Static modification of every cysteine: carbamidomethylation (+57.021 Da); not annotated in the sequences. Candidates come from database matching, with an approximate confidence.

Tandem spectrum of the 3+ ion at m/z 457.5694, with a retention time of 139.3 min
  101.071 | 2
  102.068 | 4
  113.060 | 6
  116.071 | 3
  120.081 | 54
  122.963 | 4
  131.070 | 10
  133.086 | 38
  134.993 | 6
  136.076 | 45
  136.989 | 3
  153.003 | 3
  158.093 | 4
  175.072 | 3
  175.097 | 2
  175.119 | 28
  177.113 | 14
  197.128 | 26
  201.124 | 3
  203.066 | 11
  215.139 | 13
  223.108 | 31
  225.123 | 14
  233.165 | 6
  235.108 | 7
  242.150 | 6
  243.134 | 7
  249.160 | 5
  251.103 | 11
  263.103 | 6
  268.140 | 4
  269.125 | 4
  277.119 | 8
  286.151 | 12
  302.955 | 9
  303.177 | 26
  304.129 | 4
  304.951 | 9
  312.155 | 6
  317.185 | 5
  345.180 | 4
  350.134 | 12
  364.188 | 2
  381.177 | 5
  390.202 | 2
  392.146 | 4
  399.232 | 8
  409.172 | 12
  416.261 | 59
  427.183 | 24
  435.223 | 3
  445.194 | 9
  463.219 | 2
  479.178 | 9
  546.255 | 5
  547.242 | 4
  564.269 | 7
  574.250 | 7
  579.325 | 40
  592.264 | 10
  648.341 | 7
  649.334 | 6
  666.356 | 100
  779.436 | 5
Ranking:
- ELSDFISYLQR [99%]
Modifications: none
Formula: C62H95N15O20
Calculated monoisotopic mass: 1369.6878 Da
Species: Homo sapiens
Neutral mass: 1369.686 Da
Peak assignments:
immonium Q: 101.071
immonium F: 120.081
immonium Y: 136.076
y(1)-NH3: 158.093
int(SD-CO): 175.072
y(1): 175.119
int(LS): 201.124
int(SD): 203.066
a(2): 215.139
int(SY-CO): 223.108
b(2)-H2O: 225.123
int(DF-CO): 235.108
int(LQ): 242.150
b(2): 243.134
int(SY): 251.103
int(DF): 263.103
y(2)-NH3: 286.151
y(2): 303.177
b(3)-H2O: 312.155
int(SDF): 350.134
int(ISY): 364.188
y(3)-NH3: 399.232
y(3): 416.261
b(4)-H2O: 427.183
b(4): 445.194
int(LSDF): 463.219
a(5): 564.269
b(5)-H2O: 574.250
y(4): 579.325
b(5): 592.264
y(5)-H2O: 648.341
y(5)-NH3: 649.334
y(5): 666.356
y(6): 779.436

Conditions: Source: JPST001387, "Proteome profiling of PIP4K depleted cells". The sample was sourced from Homo sapiens. Recorded for this sample: strain: U2OS; material: cells. Digestion protease: trypsin. MS/MS acquired on Q Exactive.